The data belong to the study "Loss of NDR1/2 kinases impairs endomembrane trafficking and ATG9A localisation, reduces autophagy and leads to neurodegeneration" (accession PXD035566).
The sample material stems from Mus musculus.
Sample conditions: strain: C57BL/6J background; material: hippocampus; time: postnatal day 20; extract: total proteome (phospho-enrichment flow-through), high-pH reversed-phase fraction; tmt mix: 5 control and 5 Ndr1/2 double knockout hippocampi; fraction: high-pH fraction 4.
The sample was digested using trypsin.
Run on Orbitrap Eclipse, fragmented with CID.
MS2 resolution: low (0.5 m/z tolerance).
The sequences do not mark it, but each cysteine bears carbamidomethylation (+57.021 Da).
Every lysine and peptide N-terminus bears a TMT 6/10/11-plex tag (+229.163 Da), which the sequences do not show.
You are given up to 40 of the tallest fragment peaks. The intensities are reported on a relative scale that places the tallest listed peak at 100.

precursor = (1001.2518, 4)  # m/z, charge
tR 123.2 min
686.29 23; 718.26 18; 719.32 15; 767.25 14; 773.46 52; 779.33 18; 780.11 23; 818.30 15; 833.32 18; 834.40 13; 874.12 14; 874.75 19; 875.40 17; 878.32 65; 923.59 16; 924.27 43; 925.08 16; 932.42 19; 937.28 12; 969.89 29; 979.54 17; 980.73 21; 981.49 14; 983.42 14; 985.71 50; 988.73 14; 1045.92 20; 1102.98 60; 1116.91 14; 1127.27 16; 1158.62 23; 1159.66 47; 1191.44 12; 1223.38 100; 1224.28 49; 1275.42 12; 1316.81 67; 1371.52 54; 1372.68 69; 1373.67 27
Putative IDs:
1) IETAAM[+15.9949]DGTLRETLVQDNIQWPTGLAVDYHNER	highly likely
Matched intensity: 34%; Backbone bonds with an ion: 9 of 32; Taxon: Mus musculus; Neutral mass: 4000.978 Da; Order not fixed by the main ion series: I1-L14, Q16-D17, I19-Q20, P22-A26, Y29-R33
Fragment assignments: {"686.29": "y12++", "718.26": "y5", "779.33": "y13++", "833.32": "y6", "874.75": "b14++", "924.27": "b15++", "932.42": "y7", "1045.92": "b17++", "1102.98": "b18++", "1223.38": "b20++", "1371.52": "y12"}